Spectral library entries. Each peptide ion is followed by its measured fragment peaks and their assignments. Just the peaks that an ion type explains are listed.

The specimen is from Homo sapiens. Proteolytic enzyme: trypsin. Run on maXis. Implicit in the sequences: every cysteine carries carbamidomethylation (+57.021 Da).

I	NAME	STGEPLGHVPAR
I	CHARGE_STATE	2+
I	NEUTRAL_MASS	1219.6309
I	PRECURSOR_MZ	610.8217
343.211 = 56 "y(3)"
488.240 = 156 "b(10)^2"
636.365 = 230 "y(6)"
749.441 = 84 "y(7)"
779.371 = 69 "b(8)"
846.491 = 1000 "y(8)"
850.437 = 80 "a(9)"
878.435 = 52 "b(9)"
Estimated confidence: almost certain, 99%